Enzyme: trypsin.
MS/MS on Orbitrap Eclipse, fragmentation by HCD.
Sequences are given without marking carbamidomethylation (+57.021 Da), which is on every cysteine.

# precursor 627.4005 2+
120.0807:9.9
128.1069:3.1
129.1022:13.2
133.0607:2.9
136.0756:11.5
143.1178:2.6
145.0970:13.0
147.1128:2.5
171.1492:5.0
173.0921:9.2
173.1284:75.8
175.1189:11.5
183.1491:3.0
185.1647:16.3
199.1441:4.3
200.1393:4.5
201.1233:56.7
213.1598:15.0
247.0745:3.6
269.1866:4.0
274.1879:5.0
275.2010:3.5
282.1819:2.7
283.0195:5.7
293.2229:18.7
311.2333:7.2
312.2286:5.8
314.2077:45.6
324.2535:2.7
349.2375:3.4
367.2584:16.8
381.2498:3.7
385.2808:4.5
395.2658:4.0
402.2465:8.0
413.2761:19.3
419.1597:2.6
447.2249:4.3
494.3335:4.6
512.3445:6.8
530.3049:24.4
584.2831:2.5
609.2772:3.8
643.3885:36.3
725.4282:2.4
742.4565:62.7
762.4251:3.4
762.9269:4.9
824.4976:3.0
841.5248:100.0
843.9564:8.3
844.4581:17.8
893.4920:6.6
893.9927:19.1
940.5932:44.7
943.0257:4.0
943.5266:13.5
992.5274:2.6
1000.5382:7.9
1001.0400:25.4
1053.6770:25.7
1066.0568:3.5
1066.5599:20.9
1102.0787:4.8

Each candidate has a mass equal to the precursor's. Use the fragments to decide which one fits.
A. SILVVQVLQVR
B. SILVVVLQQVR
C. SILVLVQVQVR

B. Matched b and y fragment ions: 11 for A, 13 for B and 9 for C.

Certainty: 99%
Interpreted peaks:
175.1189,y1+
274.1879,y2+
402.2465,y3+
530.3049,y4+
643.3885,y5+
742.4565,y6+
841.5248,y7+
940.5932,y8+
1053.6770,y9+
201.1233,b2+
314.2077,b3+
413.2761,b4+
512.3445,b5+
725.4282,y6-NH3+
824.4976,y7-NH3+
395.2658,b4-H2O+
494.3335,b5-H2O+
173.1284,a2+
385.2808,a4+
171.1492,VV-CO internal
185.1647,LV-CO internal
199.1441,VV internal
213.1598,LV internal
312.2286,LVV internal